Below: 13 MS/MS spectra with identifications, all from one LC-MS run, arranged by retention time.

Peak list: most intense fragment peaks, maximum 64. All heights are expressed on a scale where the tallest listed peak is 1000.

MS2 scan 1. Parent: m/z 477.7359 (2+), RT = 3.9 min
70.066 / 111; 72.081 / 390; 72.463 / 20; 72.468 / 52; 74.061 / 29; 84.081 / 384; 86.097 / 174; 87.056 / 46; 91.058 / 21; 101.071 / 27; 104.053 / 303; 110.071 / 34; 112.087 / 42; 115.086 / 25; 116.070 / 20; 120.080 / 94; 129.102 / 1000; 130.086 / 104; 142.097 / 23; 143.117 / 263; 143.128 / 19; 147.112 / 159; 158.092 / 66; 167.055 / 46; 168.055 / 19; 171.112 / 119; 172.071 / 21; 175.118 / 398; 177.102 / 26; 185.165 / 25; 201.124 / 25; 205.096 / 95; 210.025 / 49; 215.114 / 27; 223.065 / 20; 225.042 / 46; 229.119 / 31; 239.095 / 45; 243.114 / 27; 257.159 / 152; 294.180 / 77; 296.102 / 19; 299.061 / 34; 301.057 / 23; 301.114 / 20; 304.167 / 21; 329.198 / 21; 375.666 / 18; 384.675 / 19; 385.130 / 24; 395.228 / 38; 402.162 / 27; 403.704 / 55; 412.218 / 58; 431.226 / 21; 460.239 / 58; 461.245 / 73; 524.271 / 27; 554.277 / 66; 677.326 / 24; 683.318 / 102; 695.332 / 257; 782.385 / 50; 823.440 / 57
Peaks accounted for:
147.112,y1
294.180,y2
395.228,y3
524.271,y4
695.332,y6
412.218,y7++
129.102,y1-H2O
130.086,y1-NH3
677.326,y6-H2O
403.704,y7-NH3++
243.114,b2-NH3
301.114,internal GNE
402.162,internal GNET
74.061,imm(T)
84.081,imm(K-NH3)
87.056,imm(N)
104.053,imm(M)
120.080,imm(F)
Best match: MKGNETFK
Match probability: 0.99
Bonds covered: 6 of 7; Order taken from the database: G3-N4

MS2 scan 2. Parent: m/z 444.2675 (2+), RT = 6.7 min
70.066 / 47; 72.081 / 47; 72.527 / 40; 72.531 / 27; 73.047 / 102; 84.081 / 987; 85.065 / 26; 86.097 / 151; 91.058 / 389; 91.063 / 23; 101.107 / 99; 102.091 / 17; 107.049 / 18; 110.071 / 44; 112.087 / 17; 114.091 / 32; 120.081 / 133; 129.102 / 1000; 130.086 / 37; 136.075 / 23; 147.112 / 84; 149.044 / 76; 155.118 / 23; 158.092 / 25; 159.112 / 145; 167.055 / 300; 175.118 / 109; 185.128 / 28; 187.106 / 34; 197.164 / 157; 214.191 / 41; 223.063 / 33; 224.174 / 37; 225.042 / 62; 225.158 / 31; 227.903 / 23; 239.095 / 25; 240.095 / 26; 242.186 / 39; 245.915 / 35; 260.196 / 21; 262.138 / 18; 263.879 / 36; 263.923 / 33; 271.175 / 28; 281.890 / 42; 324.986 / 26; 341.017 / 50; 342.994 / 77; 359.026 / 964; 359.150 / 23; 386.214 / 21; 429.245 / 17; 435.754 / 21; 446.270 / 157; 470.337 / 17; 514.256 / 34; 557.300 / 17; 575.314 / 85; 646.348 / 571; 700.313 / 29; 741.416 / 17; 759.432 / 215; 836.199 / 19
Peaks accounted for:
175.118,y1
446.270,y4
575.314,y5
646.348,y6
759.432,y7
242.186,b2
158.092,y1-NH3
271.175,y2-NH3
429.245,y4-NH3
557.300,y5-H2O
741.416,y7-H2O
224.174,b2-H2O
225.158,b2-NH3
101.107,a1
214.191,a2
435.754,parent-NH3++
84.081,imm(K-NH3)
86.097,imm(L/I)
112.087,imm(R-NH3)
Best match: KIAEGTIR
Match probability: 0.99
Bonds covered: 5 of 7; Order taken from the database: G5-I7

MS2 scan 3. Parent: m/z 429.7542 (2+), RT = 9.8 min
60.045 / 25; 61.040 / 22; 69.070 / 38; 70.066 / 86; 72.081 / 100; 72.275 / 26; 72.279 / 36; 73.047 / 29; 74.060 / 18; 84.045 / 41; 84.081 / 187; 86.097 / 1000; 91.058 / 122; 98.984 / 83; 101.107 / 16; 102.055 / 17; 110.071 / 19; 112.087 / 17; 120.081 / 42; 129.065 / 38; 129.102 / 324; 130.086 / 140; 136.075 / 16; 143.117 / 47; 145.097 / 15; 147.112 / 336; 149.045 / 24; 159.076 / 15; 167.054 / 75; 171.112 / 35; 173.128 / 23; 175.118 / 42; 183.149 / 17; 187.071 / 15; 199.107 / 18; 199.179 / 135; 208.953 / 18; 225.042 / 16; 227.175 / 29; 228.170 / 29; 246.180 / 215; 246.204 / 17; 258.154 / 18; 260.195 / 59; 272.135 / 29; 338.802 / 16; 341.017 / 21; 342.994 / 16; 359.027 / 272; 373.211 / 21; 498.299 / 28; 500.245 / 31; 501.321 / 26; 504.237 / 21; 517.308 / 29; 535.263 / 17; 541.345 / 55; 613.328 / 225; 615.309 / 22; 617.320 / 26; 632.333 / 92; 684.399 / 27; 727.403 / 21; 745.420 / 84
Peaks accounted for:
147.112,y1
246.180,y2
517.308,y4
632.333,y5
745.420,y6
373.211,y6++
227.175,b2
498.299,b4
613.328,b5
129.102,y1-H2O
130.086,y1-NH3
228.170,y2-H2O
615.309,y5-NH3
727.403,y6-H2O
199.179,a2
272.135,internal DR
500.245,internal LDRD
72.081,imm(V)
84.081,imm(K-NH3)
86.097,imm(L/I)
101.107,imm(K)
112.087,imm(R-NH3)
Best match: ILDRDVK
Match probability: 0.99
Bonds covered: 6 of 6; Order taken from the database: none

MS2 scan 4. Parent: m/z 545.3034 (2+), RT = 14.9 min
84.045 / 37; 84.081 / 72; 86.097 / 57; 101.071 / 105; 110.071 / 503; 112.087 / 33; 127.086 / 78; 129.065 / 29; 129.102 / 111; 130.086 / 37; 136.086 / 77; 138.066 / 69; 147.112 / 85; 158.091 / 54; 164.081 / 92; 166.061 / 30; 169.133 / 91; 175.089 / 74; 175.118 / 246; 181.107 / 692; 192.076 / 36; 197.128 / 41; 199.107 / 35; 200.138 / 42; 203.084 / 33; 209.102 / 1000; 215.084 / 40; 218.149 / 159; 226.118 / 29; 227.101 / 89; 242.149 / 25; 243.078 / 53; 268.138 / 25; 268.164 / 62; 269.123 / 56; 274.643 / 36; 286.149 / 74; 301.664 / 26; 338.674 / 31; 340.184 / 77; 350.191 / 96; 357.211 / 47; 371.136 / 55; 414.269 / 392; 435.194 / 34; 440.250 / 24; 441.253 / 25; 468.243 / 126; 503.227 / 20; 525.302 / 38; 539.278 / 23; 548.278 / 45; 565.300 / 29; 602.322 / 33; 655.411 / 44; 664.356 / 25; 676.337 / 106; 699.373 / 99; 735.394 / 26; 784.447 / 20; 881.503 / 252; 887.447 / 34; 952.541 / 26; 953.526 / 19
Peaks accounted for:
147.112,y1
218.149,y2
414.269,y4
655.411,y6
784.447,y7
881.503,y8
441.253,y8++
952.541,y9
209.102,b2
435.194,b4
548.278,b5
274.643,b5++
676.337,b6
338.674,b6++
129.102,y1-H2O
130.086,y1-NH3
200.138,y2-H2O
525.302,y5-NH3
181.107,a2
169.133,internal PV-CO
197.128,internal PV
199.107,internal PE-CO
226.118,internal QP
227.101,internal PE
242.149,internal LQ
268.164,internal PVA
340.184,internal PEL
468.243,internal PELQ
84.045,imm(E-H2O)
84.081,imm(K-NH3)
86.097,imm(L/I)
101.071,imm(Q)
110.071,imm(H)
Best match: HAPELQPVAK
Match probability: 0.99
Bonds covered: 8 of 9; Order taken from the database: P7-V8

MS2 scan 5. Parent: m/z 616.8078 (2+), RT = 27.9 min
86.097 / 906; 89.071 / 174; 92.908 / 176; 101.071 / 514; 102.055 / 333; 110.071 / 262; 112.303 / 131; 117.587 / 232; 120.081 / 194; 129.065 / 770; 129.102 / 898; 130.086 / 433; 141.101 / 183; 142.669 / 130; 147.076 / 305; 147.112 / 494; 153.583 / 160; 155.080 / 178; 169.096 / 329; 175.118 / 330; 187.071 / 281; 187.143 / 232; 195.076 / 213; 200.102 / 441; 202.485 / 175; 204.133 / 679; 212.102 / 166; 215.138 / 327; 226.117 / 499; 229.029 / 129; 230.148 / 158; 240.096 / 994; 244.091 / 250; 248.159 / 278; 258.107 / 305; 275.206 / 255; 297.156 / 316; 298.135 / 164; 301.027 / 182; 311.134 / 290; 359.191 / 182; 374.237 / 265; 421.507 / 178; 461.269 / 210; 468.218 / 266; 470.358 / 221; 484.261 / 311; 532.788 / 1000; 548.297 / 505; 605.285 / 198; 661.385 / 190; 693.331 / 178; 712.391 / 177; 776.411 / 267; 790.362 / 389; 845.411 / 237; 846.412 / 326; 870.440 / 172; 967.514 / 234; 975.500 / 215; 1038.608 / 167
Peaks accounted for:
147.112,y1
204.133,y2
374.237,y4
461.269,y5
548.297,y6
661.385,y7
776.411,y8
975.500,y10
258.107,b2
129.102,y1-H2O
130.086,y1-NH3
240.096,b2-H2O
311.134,b3-H2O
102.055,a1
86.097,imm(L/I)
101.071,imm(Q)
Best match: EQAQDLSSGIGK
Match probability: 0.99
Bonds covered: 8 of 11; Order taken from the database: E1-Q2, A3-Q4, G9-I10

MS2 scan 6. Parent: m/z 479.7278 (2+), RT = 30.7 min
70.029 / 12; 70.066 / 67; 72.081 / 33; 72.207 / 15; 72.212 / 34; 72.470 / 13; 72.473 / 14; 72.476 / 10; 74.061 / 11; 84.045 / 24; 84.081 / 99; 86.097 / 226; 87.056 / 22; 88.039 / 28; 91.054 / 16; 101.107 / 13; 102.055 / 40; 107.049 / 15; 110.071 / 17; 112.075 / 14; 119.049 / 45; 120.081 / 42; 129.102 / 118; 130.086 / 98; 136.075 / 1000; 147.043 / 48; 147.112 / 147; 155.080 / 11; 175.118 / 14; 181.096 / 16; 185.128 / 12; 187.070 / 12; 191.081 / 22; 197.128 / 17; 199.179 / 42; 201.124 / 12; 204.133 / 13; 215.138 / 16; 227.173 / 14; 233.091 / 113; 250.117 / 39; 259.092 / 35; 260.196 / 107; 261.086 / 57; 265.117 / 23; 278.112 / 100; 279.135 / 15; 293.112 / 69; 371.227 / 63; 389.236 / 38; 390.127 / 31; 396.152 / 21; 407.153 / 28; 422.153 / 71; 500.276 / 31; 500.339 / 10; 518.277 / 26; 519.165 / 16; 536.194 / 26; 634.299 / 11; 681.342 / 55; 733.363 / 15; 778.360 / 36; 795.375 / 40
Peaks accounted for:
147.112,y1
260.196,y2
389.236,y3
518.277,y4
681.342,y5
278.112,b2
129.102,y1-H2O
130.086,y1-NH3
371.227,y3-H2O
778.360,y6-NH3
261.086,b2-NH3
250.117,a2
259.092,internal EE
265.117,internal YE-CO
293.112,internal YE
407.153,internal NYE
422.153,internal YEE
536.194,internal NYEE
84.045,imm(E-H2O)
84.081,imm(K-NH3)
86.097,imm(L/I)
87.056,imm(N)
101.107,imm(K)
102.055,imm(E)
136.075,imm(Y)
Best match: YNYEEIK
Match probability: 0.99
Bonds covered: 5 of 6; Order taken from the database: Y1-N2

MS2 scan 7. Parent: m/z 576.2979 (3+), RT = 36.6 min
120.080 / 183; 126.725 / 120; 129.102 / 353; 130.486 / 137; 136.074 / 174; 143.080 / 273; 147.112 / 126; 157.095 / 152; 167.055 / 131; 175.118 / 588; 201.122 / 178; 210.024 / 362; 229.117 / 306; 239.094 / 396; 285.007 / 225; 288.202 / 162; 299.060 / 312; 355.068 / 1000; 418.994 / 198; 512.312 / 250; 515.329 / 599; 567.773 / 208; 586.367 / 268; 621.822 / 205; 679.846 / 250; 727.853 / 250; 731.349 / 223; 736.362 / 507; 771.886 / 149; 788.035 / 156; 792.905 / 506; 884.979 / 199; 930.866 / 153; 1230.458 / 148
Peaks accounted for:
175.118,y1
288.202,y2
515.329,y5
586.367,y6
621.822,y11++
736.362,y13++
792.905,y14++
143.080,b2
727.853,y13-NH3++
Best match: AALNDREQNEAGGILR
Match probability: 0.90
Bonds covered: 7 of 15; Order taken from the database: N4-D5, R6-E10, G12-I14

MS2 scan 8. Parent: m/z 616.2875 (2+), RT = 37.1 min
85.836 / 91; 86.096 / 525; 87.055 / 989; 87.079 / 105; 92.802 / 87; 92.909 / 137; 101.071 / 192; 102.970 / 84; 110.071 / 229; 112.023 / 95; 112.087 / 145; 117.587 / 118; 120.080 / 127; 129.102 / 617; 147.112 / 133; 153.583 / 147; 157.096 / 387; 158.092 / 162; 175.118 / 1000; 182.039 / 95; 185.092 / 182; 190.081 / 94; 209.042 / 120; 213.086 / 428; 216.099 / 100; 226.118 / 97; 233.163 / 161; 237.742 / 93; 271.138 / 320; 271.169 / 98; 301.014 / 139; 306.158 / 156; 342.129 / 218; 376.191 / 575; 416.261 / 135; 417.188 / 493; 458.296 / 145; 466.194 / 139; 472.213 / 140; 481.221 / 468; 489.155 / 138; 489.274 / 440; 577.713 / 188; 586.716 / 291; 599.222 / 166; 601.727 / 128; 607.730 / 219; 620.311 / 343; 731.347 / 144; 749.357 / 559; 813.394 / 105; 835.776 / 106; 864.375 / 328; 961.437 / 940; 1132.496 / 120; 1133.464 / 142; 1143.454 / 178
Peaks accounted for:
175.118,y1
376.191,y3
489.274,y4
620.311,y5
749.357,y6
864.375,y7
961.437,y8
481.221,y8++
1132.496,y10
157.096,b2
271.138,b3
158.092,y1-NH3
731.347,y6-H2O
472.213,y8-H2O++
466.194,b5-NH3
129.102,a2
185.092,internal PD-CO
213.086,internal PD
342.129,internal PDE
86.096,imm(L/I)
87.055,imm(N)
112.087,imm(R-NH3)
Best match: VGNPDEMLSNR
Match probability: 0.99
Bonds covered: 9 of 10; Order taken from the database: S9-N10

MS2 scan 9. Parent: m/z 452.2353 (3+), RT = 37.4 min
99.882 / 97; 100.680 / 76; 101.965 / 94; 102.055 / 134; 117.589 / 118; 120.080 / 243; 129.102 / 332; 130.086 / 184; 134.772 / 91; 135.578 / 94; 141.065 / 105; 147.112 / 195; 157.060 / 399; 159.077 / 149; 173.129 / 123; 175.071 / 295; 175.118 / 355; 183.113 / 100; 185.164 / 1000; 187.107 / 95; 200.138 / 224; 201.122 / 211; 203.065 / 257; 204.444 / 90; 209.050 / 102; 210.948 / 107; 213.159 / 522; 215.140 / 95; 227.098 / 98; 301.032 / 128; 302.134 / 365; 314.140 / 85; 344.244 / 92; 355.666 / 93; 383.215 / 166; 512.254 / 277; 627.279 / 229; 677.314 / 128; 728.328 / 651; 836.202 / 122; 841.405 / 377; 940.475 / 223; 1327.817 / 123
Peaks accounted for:
175.118,y1
383.215,y3
512.254,y4
627.279,y5
314.140,y5++
728.328,y6
841.405,y7
940.475,y8
203.065,b2
302.134,b3
355.666,y6-H2O++
175.071,a2
102.055,imm(E)
Best match: SDVIVLTDEAHR
Match probability: 0.99
Bonds covered: 9 of 11; Order taken from the database: S1-D2, A10-H11

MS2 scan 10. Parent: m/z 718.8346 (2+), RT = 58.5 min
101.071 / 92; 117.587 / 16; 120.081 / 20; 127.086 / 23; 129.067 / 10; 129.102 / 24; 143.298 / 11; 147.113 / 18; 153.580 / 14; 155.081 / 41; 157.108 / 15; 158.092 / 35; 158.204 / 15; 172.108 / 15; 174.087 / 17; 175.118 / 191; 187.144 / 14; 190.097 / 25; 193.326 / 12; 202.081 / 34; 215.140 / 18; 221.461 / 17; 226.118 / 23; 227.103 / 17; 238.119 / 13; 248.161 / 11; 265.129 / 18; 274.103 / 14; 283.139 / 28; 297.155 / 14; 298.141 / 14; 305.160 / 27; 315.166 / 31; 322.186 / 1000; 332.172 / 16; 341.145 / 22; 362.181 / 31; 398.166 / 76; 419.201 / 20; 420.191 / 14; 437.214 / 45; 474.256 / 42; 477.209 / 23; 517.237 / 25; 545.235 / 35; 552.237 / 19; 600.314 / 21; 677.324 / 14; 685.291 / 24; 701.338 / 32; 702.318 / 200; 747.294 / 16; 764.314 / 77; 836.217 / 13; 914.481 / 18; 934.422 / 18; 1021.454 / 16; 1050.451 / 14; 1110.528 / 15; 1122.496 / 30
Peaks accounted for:
175.118,y1
322.186,y2
437.214,y3
552.237,y4
764.314,y6
934.422,y8
1021.454,y9
1122.496,y10
202.081,b2
315.166,b3
157.108,y1-H2O
158.092,y1-NH3
305.160,y2-NH3
419.201,y3-H2O
420.191,y3-NH3
747.294,y6-NH3
297.155,b3-H2O
298.141,b3-NH3
174.087,a2
187.144,internal LT-CO
215.140,internal LT
120.081,imm(F)
Best match: NSLTSGIPDDDFR
Match probability: 0.99
Bonds covered: 9 of 12; Order taken from the database: N1-S2, G6-I7, P8-D9

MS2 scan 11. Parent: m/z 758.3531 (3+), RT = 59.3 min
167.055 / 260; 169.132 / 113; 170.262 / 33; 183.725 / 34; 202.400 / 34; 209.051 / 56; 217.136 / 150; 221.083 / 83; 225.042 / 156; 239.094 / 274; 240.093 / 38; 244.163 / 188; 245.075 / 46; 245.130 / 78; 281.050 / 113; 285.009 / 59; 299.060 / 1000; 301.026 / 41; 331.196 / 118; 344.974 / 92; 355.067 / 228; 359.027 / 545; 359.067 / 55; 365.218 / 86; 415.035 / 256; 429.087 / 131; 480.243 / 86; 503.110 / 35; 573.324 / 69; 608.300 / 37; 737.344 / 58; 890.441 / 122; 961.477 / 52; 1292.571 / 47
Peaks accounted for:
244.163,y2
331.196,y3
573.324,y5
890.441,y8
961.477,y9
1292.571,y12
245.130,b2
217.136,a2
Best match: IMPPAVDQESDEASTEELSPK
Match probability: 0.90
Bonds covered: 7 of 20; Order taken from the database: I1-M2, P3-E9, S10-E12, S14-E16, E17-L18, P20-K21

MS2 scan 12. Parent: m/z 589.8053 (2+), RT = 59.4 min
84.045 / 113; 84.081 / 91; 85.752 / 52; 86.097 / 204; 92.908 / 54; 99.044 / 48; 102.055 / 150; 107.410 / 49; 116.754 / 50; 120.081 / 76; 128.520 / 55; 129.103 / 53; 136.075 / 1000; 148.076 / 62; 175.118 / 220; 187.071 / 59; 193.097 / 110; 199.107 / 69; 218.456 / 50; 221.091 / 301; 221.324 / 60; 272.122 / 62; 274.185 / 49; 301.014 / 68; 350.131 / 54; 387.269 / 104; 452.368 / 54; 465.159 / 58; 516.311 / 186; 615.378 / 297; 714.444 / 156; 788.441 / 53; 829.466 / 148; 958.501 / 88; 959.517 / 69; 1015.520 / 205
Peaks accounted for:
175.118,y1
274.185,y2
387.269,y3
516.311,y4
615.378,y5
714.444,y6
829.466,y7
958.501,y8
1015.520,y9
221.091,b2
350.131,b3
465.159,b4
193.097,a2
187.071,internal GE
84.045,imm(E-H2O)
86.097,imm(L/I)
102.055,imm(E)
136.075,imm(Y)
Best match: YGEDVVELVR
Match probability: 0.99
Bonds covered: 9 of 9; Order taken from the database: none

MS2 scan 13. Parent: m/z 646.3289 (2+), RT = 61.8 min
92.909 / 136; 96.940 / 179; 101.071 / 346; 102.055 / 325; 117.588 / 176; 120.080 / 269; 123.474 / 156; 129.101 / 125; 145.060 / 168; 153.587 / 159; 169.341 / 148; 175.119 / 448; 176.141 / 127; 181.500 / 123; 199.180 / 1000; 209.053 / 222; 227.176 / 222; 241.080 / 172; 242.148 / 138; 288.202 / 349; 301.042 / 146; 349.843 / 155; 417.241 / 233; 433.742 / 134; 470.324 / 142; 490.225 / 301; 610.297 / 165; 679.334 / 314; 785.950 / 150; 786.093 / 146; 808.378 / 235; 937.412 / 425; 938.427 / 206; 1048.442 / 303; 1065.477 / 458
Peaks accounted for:
175.119,y1
288.202,y2
417.241,y3
679.334,y5
808.378,y6
937.412,y7
1065.477,y8
227.176,b2
1048.442,y8-NH3
199.180,a2
242.148,internal IQ
101.071,imm(Q)
102.055,imm(E)
120.080,imm(F)
Best match: LIQEEFDELR
Match probability: 0.99
Bonds covered: 7 of 9; Order taken from the database: F6-D7

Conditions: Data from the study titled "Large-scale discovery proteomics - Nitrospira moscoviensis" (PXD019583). Sample species: Nitrospira moscoviensis. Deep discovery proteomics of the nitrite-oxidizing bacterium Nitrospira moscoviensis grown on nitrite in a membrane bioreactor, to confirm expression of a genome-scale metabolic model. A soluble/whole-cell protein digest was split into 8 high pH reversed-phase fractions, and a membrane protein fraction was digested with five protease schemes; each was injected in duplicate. Conditions of this sample: run type: fraction series; strain: M-1; genome: NZ_CP011801.1; material: cells; medium: NOB mineral salts medium with nitrite; setting: membrane bioreactor, steady state; extract: soluble protein fraction, high pH reversed-phase fractionated; fraction: high pH fraction 2. Enzymatic digestion was performed using trypsin. The measurements were made on Q Exactive.